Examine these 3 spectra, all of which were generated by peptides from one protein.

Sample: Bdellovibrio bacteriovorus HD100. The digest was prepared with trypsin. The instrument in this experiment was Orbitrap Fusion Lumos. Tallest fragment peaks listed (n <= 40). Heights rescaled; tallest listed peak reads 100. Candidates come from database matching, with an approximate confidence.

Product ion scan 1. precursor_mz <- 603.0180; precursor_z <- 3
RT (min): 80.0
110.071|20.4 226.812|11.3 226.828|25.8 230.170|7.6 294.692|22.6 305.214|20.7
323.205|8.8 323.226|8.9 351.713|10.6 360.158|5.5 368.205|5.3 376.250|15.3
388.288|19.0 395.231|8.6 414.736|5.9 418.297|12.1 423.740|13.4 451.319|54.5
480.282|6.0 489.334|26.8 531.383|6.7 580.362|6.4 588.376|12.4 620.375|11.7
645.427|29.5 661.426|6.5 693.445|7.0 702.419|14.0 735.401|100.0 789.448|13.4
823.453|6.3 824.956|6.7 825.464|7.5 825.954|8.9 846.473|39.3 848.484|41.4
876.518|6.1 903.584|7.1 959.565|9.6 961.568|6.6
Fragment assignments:
451.319	y1 +K(tmtpro)
588.376	y2 +H
294.692	y2++
323.205	y3++ +G
702.419	y4 +G
351.713	y4++
789.448	y5 +S
395.231	y5++
846.473	y6 +G
423.740	y6++
959.565	y7 +L
480.282	y7++
376.250	b1 +(tmtpro)-A
489.334	b2 +L
620.375	b3 +M
735.401	b4 +D
848.484	b5 +L
961.568	b6 +L
414.736	y6-H2O++
360.158	int. LMD
110.071	immonium H
305.214	intact tag
Match: (tmtpro)-ALMDLLGSGGHK(tmtpro)
Chance of being right: 0.99

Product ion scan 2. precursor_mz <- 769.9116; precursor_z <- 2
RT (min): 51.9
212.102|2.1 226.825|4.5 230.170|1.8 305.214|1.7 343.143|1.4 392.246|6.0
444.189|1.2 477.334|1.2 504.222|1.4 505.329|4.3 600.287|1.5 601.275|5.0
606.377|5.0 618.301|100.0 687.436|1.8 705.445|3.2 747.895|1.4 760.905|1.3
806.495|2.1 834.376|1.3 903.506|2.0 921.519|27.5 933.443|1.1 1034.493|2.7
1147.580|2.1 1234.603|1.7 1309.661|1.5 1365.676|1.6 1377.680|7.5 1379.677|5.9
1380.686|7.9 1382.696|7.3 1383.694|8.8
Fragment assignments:
618.301	y5
834.376	y7 +TD
933.443	y8 +V
1034.493	y9 +T
1147.580	y10 +I
392.246	b1 +(tmtpro)-S
505.329	b2 +I
606.377	b3 +T
705.445	b4 +V
806.495	b5 +T
921.519	b6 +D
504.222	y4-NH3
600.287	y5-H2O
601.275	y5-NH3
687.436	b4-H2O
903.506	b6-H2O
477.334	a2
760.905	precursor-H2O++
212.102	int. PN
343.143	int. PNM
444.189	int. PNMT
305.214	intact tag
Match: (tmtpro)-SITVTDPNMTR
Chance of being right: 0.99

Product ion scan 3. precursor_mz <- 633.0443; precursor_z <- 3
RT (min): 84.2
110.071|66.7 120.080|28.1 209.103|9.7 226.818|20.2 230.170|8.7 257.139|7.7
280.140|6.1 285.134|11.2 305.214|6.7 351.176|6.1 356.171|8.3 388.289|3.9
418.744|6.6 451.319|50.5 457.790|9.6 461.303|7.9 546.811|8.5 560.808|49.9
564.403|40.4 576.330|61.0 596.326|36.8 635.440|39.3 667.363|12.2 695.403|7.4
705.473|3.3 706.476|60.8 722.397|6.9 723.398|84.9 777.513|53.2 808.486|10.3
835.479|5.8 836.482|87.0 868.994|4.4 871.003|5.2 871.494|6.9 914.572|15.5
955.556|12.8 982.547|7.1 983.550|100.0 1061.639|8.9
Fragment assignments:
451.319	y1 +K(tmtpro)
564.403	y2 +L
635.440	y3 +A
706.476	y4 +A
777.513	y5 +A
914.572	y6 +H
457.790	y6++
1061.639	y7 +F
461.303	b2 +(tmtpro)-GV
576.330	b3 +D
723.398	b4 +F
836.482	b5 +I
983.550	b6 +F
560.808	b7++ +H
596.326	b8++ +A
667.363	b10++ +AA
695.403	a4
808.486	a5
955.556	a6
209.103	int. HA
257.139	int. FH-CO
280.140	int. HAA
285.134	int. FH
351.176	int. HAAA
356.171	int. FHA
110.071	immonium H
120.080	immonium F
305.214	intact tag
Match: (tmtpro)-GVDFIFHAAALK(tmtpro)
Chance of being right: 0.99

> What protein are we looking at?
UDP-glucose 4-epimerase (capE, Q6MME2).

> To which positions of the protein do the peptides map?
GVDFIFHAAALK (76-87), SITVTDPNMTR (190-200), ALMDLLGSGGHK (240-251).

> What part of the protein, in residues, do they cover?
Sequence coverage: 35/347 residues, 10%.